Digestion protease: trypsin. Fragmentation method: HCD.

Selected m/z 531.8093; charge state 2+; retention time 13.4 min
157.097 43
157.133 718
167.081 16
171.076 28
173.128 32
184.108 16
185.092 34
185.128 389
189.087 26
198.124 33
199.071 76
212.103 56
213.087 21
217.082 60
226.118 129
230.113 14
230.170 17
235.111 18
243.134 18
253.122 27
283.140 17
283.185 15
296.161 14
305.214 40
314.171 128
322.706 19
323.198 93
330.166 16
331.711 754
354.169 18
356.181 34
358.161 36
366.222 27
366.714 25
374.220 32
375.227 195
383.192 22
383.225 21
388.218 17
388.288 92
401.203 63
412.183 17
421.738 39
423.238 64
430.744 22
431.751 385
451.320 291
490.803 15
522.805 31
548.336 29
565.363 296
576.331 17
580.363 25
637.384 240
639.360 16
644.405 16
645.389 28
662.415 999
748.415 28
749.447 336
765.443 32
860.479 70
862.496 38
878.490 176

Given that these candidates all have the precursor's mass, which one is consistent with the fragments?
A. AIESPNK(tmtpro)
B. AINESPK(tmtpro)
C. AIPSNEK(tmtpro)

The answer is A.

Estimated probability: 99%
Labelled peaks: 662.415 (y3); 157.133 (a2); 185.128 (b2); 749.447 (y4); 565.363 (y2); 451.320 (y1); 375.227 (y4++); 878.490 (y5); 314.171 (b3); 199.071 (internal-ES-H2O); 860.479 (y5-H2O); 401.203 (b4); 217.082 (internal-ES); 212.103 (internal-PN); 157.097 (internal-SP-CO); 305.214 (whole tag); 185.092 (internal-SP); 522.805 (p-H2O++); 548.336 (y2-NH3); 645.389 (y3-NH3); 366.222 (y4-H2O++); 189.087 (internal-ES-CO); 366.714 (y4-NH3++); 383.192 (b4-H2O); 430.744 (y5-H2O++); 243.134 (internal-IE); 330.166 (internal-IES); 167.081 (internal-SP-H2O); 644.405 (y3-H2O); 184.108 (internal-PN-CO); 296.161 (b3-H2O)